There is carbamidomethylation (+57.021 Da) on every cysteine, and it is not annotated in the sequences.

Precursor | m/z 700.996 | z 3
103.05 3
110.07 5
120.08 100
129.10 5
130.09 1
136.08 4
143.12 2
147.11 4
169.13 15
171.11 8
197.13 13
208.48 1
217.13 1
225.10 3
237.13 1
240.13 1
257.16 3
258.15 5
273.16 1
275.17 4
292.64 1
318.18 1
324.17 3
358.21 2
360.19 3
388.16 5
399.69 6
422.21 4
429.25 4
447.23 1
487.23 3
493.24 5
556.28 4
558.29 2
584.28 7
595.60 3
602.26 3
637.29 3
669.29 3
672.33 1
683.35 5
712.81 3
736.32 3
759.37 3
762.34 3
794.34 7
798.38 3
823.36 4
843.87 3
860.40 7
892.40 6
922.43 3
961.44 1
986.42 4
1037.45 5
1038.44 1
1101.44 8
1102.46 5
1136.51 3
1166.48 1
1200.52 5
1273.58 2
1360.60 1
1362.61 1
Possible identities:
#1 LGFPVYSHVDYSNEAM(ox)QK (firm)
Chemical formula: C94H137N23O30S
Intensity explained: 88%
Protein match: Glycine N-acyltransferase (GLYAT, Q6IB77)
Position in protein: 257-274
Species: Homo sapiens
Peak labels:
y1+ 147.11
y2+ 275.17
y3+ 422.21
y4+ 493.24
y6+ 736.32
y7+ 823.36
y8+ 986.42
y9+ 1101.44
y10+ 1200.52
y11++ 669.29
y12++ 712.81
y13++ 794.34
y14++ 843.87
y15++ 892.40
b2+ 171.11
b3+ 318.18
b10++ 558.29
y1-H2O+ 129.10
y1-NH3+ 130.09
y2-H2O+ 257.16
y2-NH3+ 258.15
y3-CH4SO+ 358.21
y4-CH4SO+ 429.25
y6-CH4SO+ 672.33
y7-CH4SO+ 759.37
y8-CH4SO+ 922.43
y9-CH4SO+ 1037.45
y11-CH4SO+ 1273.58
y11-CH4SO++ 637.29
y12-CH4SO+ 1360.60
y13-CH4SO++ 762.34
y15-CH4SO++ 860.40
a2+ 143.12
internal-PV-CO 169.13
internal-PV 197.13
internal-SH 225.10
internal-HV 237.13
internal-SHV 324.17
internal-PVY 360.19
internal-YSH 388.16
internal-PVYS 447.23
internal-VYSH 487.23
internal-PVYSH 584.28
internal-PVYSHV 683.35
imm(H) 110.07
imm(F) 120.08
imm(Y) 136.08

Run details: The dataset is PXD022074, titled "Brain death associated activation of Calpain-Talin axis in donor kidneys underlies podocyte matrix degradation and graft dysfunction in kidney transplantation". The biological source of the sample is Homo sapiens. Sample details: run type: fraction series; material: kidney cortex biopsy, pooled; fraction: gel slice 16. Proteolysis: trypsin. These spectra were measured on Q Exactive HF.